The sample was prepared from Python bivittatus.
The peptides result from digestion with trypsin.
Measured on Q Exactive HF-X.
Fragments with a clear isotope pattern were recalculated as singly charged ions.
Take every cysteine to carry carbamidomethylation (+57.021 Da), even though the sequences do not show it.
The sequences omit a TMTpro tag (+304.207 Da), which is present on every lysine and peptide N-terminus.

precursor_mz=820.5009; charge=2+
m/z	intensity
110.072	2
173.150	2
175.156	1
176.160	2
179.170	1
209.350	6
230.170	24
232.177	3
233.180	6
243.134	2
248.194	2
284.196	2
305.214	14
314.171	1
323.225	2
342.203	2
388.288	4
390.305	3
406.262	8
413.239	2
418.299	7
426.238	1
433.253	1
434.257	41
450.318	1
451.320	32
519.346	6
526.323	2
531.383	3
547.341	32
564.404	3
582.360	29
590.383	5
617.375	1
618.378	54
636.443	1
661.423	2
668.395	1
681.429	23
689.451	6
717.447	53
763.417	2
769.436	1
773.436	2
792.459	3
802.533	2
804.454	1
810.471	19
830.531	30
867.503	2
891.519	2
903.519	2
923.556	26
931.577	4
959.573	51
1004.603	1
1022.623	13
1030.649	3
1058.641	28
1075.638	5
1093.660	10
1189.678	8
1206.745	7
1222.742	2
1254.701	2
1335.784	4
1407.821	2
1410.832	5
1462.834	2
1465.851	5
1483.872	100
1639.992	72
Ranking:
* ELAVLEVMK [confident]
Chemical formula: C62[13C]14H132N12[15N]4O20S
Calculated monoisotopic mass: 1638.9876 Da
Bond coverage: 8 of 8
Species: Python bivittatus
Precursor neutral mass: 1638.987 Da
Order taken from the database: none
Assignments: 451.320 is y1 | 582.360 is y2 | 681.429 is y3 | 810.471 is y4 | 923.556 is y5 | 1022.623 is y6 | 1093.660 is y7 | 1206.745 is y8 | 434.257 is b1 | 547.341 is b2 | 618.378 is b3 | 717.447 is b4 | 830.531 is b5 | 959.573 is b6 | 1058.641 is b7 | 1189.678 is b8 | 792.459 is y4-H2O | 406.262 is a1 | 519.346 is a2 | 590.383 is a3 | 689.451 is a4 | 802.533 is a5 | 931.577 is a6 | 1030.649 is a7 | 1639.992 is prec | 243.134 is internal LE | 284.196 is internal LAV | 342.203 is internal VLE | 413.239 is internal AVLE | 305.214 is whole tag